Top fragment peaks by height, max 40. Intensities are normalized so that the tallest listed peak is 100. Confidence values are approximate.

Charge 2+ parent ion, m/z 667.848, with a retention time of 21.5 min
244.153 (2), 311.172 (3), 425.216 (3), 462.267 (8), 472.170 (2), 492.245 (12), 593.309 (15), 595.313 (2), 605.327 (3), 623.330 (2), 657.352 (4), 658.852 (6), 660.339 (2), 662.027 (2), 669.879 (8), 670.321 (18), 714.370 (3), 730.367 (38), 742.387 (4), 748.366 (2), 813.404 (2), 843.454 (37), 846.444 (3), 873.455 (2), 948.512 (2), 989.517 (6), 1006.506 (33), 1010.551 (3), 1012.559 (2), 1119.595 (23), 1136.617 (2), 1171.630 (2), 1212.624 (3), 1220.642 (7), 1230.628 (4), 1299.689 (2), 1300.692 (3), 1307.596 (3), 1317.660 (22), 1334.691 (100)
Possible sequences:
- NTLYLQMNS(-h2o)LR (80%)
Observed mass: 1333.681 Da
Fragment ions:
  730.37 y6
  843.45 y7
  1006.51 y8
  1119.60 y9
  1220.64 y10
  492.25 b4
  605.33 b5
  311.17 b3-H2O
  1334.69 p

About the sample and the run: Sample origin: Homo sapiens. The peptides result from digestion with trypsin. Acquisition was done on maXis.